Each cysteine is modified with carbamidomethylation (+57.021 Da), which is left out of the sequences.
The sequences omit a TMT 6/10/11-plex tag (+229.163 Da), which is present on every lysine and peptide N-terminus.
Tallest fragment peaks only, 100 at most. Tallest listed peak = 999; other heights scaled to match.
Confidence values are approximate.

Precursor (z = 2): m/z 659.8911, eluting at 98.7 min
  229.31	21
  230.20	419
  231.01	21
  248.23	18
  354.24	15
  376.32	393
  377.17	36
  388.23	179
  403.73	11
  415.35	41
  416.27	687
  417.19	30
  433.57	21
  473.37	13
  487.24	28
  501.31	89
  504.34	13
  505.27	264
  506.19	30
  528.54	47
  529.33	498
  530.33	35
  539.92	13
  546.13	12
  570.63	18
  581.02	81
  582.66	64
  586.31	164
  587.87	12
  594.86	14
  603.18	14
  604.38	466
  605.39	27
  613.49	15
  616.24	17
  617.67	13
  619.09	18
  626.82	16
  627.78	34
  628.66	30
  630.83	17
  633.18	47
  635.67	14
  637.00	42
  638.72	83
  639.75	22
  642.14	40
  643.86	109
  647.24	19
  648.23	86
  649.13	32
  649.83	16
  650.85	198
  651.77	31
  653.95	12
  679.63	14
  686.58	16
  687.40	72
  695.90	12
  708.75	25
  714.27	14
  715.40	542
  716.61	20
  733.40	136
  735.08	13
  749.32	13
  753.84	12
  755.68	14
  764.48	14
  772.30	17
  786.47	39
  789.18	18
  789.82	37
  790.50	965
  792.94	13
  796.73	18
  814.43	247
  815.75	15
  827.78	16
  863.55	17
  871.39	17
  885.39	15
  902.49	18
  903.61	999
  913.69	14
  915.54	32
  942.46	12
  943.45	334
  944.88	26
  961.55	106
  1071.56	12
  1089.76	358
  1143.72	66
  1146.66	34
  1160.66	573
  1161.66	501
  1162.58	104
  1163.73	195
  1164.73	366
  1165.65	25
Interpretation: WLGEVEK
ID confidence: 0.99
Other contenders: nothing close
Mods: only the fixed ones; Molecular formula: C56[13C]8H101N11[15N]2O16; Mass error: -1.7 ppm; Matched intensity: 60%; Protein: Ras-related protein RABC1 (PAPYR_8678, A0ABQ8UFP7); Position in protein: 516-522; Order not shown by the fragments: none
Interpreted peaks: y(1) at 376.32, y(1) iso1 at 377.17, a(1) at 388.23, b(1) at 416.27, b(1) iso1 at 417.19, y(2)-H2O at 487.24, a(2) at 501.31, y(2) at 505.27, y(2) iso1 at 506.19, b(2) at 529.33, b(2) iso1 at 530.33, b(3) at 586.31, y(3) at 604.38, y(3) iso1 at 605.39, precursor-H2O^2 at 650.85, a(4) at 687.40, b(4) at 715.40, y(4) at 733.40, a(5) at 786.47, y(5) at 790.50, b(5) at 814.43, y(6) at 903.61, a(6) at 915.54, b(6) at 943.45

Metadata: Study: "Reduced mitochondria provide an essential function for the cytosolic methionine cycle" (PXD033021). Origin (species): Paratrimastix pyriformis. The study maps the subcellular proteome of the free-living anaerobic flagellate Paratrimastix pyriformis, which has reduced mitochondria, using LOPIT. Differential centrifugation fractions were TMT-labelled, pooled into one multiplex and split into high-pH reversed-phase fractions, to assign proteins to organelles including those of one-carbon folate metabolism. Sample details: material: cells; tmt channels: differential centrifugation subcellular fractions (LOPIT). Digestion was done with trypsin. Fragmentation was carried out by CID, with Orbitrap Fusion as the instrument. The fragment scans are low resolution (about ±0.5 m/z).